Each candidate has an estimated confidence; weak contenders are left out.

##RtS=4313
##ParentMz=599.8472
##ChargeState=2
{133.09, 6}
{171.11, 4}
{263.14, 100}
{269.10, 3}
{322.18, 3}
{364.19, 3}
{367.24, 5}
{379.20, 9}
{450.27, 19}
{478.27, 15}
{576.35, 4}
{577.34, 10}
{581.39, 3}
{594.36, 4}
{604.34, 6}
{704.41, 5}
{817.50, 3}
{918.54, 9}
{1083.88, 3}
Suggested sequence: QPLGVVAGITPF (90%)
Modifications: none
Calculated mass: 1197.6758 Da
Error: +3.4 ppm
Explained intensity: 82%
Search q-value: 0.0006
Source protein: methylmalonate-semialdehyde dehydrogenase (CoA acylating) (mmsA, Q57B58)
Protein positions: 138-149
Organism: Brucella abortus
Peak labels:
263.14,y2
364.19,y3
704.41,y7
594.36,b6
322.18,b3-NH3
379.20,b4-NH3
478.27,b5-NH3
576.35,b6-H2O
577.34,b6-NH3
817.50,b9-H2O
918.54,b10-H2O
171.11,int LG
367.24,int PLGV

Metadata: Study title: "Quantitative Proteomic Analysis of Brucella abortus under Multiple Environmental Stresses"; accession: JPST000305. organism=Brucella abortus. Experimental condition: strain: 104-M; material: cells. Digestion protease: trypsin. Spectrometer: Q Exactive.